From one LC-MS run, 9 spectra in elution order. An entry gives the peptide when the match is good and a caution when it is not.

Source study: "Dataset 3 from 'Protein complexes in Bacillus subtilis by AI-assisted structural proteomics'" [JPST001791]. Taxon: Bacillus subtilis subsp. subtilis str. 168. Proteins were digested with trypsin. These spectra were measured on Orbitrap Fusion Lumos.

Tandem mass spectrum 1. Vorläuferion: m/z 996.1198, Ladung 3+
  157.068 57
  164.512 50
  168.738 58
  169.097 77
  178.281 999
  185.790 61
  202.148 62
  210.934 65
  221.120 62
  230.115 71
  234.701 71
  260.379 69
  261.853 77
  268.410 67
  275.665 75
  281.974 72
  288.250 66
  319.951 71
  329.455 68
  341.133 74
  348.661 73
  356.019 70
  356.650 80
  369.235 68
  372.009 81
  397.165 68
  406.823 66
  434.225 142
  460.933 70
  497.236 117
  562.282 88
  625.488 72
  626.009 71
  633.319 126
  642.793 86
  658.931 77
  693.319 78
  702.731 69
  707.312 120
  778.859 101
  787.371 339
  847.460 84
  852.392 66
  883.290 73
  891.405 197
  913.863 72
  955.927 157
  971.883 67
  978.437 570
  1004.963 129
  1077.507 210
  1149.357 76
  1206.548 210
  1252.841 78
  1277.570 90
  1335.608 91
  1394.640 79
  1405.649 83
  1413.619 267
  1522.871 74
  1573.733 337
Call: unknown
Precursor neutral mass: 2985.338 Da

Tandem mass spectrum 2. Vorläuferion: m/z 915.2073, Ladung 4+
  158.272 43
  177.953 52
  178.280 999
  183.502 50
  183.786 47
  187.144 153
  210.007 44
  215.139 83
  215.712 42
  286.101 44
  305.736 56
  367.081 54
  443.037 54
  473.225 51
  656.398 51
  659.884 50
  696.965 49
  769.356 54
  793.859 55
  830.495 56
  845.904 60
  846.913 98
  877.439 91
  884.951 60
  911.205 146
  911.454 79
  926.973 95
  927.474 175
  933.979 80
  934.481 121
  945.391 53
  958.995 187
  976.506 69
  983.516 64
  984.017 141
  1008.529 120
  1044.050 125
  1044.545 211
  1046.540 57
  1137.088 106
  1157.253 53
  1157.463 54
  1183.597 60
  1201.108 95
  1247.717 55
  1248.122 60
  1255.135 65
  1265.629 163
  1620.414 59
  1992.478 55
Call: no peptide assigned
Precursor neutral mass: 3656.800 Da

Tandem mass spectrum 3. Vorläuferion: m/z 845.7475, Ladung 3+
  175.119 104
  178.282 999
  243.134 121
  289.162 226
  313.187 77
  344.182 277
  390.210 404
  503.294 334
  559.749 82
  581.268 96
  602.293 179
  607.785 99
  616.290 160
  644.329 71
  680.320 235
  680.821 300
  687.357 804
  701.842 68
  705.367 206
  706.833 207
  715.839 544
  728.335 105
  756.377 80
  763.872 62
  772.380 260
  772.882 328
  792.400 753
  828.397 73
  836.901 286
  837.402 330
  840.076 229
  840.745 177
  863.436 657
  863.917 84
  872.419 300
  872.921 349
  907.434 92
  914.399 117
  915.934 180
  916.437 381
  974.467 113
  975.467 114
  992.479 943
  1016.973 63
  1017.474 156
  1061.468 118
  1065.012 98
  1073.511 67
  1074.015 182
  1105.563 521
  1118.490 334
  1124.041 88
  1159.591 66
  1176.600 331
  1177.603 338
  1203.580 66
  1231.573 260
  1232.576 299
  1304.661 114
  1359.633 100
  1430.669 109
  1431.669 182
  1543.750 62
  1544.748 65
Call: no confident match
Precursor neutral mass: 2534.221 Da

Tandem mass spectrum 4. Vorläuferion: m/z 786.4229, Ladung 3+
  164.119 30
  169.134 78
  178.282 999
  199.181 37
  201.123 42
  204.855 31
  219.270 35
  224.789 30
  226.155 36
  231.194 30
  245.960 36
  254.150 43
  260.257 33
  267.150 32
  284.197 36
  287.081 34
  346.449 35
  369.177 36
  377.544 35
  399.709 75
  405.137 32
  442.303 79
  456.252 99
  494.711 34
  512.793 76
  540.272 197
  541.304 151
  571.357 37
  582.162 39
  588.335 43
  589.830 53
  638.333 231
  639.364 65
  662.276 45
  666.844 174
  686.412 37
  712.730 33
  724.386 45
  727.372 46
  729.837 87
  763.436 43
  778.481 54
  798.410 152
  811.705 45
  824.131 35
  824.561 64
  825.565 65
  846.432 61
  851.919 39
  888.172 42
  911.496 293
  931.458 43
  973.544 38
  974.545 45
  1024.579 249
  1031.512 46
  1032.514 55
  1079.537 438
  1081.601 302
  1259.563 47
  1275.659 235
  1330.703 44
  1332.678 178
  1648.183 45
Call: none found
Precursor neutral mass: 2356.247 Da

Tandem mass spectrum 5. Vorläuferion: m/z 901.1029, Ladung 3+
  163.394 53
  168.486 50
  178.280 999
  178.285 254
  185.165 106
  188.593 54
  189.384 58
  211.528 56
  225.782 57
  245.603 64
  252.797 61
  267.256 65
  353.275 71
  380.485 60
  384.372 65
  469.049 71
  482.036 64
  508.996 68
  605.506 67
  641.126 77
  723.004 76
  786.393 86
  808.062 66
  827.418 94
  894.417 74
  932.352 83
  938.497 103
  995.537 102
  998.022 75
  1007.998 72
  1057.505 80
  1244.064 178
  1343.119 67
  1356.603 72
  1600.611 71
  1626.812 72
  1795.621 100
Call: none found
Precursor neutral mass: 2700.287 Da

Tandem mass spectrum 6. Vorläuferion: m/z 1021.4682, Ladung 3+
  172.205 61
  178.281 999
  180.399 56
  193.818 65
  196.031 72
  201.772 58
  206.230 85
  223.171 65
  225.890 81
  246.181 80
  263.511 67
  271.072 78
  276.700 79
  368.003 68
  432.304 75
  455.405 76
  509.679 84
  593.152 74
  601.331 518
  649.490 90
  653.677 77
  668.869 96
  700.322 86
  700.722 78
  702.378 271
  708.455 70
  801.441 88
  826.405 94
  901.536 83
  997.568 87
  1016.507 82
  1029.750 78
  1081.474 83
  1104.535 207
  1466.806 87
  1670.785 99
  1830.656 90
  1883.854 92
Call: IMSLEESLEYLNEDEYC[+71.0371]EVTPESIR
Confidence in the match: 60%
Precursor neutral mass: 3061.383 Da
Assignments: 601.331 (y5); 702.378 (y6 +T); 801.441 (y7 +V); 1104.535 (y9 +C[+71.0371]E)

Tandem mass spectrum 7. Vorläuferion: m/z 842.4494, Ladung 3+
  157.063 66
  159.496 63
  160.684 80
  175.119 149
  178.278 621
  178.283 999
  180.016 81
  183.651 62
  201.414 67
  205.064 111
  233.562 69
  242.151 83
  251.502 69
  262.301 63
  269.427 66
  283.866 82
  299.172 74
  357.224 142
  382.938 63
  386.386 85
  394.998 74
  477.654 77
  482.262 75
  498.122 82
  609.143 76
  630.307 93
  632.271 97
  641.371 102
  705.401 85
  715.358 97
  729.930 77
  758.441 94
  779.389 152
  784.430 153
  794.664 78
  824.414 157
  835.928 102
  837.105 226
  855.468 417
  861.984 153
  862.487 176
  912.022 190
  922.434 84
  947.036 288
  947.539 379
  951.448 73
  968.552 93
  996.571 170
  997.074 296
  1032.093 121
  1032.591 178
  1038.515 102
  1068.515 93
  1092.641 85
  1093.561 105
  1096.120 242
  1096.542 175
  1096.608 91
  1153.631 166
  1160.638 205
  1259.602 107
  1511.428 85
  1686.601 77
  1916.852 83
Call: unassigned
Precursor neutral mass: 2524.326 Da

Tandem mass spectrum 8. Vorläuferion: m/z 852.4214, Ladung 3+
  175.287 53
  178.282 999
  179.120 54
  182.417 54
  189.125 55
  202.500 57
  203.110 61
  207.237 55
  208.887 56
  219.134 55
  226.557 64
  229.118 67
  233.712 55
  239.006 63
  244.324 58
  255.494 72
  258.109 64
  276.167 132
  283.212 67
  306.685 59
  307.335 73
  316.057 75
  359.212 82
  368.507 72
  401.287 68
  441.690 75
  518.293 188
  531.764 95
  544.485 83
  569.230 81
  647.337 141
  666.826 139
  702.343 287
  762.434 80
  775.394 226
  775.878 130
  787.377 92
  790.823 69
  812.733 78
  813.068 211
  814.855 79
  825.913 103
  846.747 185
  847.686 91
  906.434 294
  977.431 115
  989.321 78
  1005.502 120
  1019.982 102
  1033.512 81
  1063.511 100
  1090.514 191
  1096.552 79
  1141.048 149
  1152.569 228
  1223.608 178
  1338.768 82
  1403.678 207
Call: not identified
Precursor neutral mass: 2554.242 Da

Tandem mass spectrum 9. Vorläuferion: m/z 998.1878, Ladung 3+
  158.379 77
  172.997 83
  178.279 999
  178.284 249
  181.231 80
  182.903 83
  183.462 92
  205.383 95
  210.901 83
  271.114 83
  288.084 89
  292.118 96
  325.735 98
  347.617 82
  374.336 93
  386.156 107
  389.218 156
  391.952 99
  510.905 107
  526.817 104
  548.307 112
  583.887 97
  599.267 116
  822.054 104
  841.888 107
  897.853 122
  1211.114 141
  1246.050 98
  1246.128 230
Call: no peptide assigned
Precursor neutral mass: 2991.542 Da